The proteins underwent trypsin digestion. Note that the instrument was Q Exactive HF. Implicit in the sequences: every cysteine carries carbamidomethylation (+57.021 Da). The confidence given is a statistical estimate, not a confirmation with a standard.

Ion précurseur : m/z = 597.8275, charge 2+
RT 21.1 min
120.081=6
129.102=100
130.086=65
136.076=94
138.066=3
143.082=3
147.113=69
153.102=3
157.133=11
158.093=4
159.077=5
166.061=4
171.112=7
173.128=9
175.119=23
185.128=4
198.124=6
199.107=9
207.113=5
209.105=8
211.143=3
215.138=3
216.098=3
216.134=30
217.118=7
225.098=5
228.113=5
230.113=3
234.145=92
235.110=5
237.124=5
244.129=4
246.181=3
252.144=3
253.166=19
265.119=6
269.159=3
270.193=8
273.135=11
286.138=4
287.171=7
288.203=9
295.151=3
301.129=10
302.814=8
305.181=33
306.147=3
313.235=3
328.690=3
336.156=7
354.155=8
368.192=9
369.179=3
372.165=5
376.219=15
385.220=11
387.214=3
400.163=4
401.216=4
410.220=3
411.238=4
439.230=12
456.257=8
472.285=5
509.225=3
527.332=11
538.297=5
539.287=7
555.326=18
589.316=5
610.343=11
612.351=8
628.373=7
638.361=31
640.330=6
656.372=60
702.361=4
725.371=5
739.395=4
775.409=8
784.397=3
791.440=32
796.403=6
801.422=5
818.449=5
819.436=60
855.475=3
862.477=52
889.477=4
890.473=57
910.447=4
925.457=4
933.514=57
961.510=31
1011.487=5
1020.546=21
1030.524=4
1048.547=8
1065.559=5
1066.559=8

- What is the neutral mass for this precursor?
  1193.640 Da, obtained as 2 × (m/z − 1.00728).

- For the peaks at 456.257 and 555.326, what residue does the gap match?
  Spacing 99.069 -> valine (V), residue mass 99.068.

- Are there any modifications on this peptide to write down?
  Nope.

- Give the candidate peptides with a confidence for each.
  IRDAVTYAASK, 0.99

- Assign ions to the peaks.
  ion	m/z
y1	147.113
y2	234.145
y3	305.181
y4	376.219
y5	539.287
y6	640.330
y7	739.395
y9	925.457
b2	270.193
b3	385.220
b4	456.257
b5	555.326
b6	656.372
b6++	328.690
b7	819.436
b7++	410.220
b8	890.473
b9	961.510
b10	1048.547
y1-H2O	129.102
y1-NH3	130.086
y2-H2O	216.134
y2-NH3	217.118
y3-H2O	287.171
b2-NH3	253.166
b3-NH3	368.192
b4-NH3	439.230
b5-NH3	538.297
b5-H2O++	269.159
b6-H2O	638.361
b7-H2O	801.422
b7-H2O++	401.216
b10-H2O	1030.524
a5	527.332
a6	628.373
a7	791.440
a8	862.477
a9	933.514
a10	1020.546
precursor-NH3++	589.316
internal AA	143.082
internal AS	159.077
internal AV	171.112
internal AAS	230.113
internal TY-CO	237.124
internal TY	265.119
internal DAV	286.138
internal YAA	306.147
internal TYA	336.156
immonium Y	136.076

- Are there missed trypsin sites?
  Cleavage did not occur after R2; the total is 1.

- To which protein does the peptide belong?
  Pyridoxine 5'-phosphate synthase (pdxJ, B4F044, Proteus mirabilis), residues 175 to 185.

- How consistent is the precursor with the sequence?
  The calculated value is m/z 597.8275, and the resulting error is 0.0 ppm.